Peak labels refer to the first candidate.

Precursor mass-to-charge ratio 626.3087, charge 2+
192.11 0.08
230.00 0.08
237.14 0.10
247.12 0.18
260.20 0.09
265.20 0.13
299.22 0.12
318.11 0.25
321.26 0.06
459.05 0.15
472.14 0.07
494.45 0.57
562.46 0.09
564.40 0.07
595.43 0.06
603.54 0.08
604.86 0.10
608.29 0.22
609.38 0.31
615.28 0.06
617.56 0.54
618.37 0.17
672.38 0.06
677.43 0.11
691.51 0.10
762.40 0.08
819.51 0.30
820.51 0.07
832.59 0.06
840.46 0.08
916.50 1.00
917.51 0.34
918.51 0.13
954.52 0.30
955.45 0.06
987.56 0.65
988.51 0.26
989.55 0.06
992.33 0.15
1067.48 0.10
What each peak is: 260.20 -> y2, 603.54 -> y5, 819.51 -> y7, 916.50 -> y8, 459.05 -> y8^2, 987.56 -> y9, 494.45 -> y9^2, 265.20 -> b2, 992.33 -> b9, 247.12 -> b2-H2O, 318.11 -> b3-H2O, 237.14 -> a2, 617.56 -> prec-H2O^2, 820.51 -> y7+i, 917.51 -> y8+i, 988.51 -> y9+i
Hits:
1) YTAPTDEVDLK: very strong
Formula: C55H86N12O21 | Calculated mass: 1250.6030 Da | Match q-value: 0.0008 | Precursor neutral mass: 1250.603 Da | Residues whose order the peaks leave open: Y1-T2, T5-D6, E7-D9, L10-K11

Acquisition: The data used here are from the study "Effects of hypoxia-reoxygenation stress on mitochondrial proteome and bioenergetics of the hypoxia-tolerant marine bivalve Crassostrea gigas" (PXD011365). Source species: Magallana gigas. Sample conditions: material: gill mitochondria. The enzyme used for digestion was trypsin. Acquired with CID fragmentation. Fragments were measured at unit resolution, so match them within 0.5 m/z.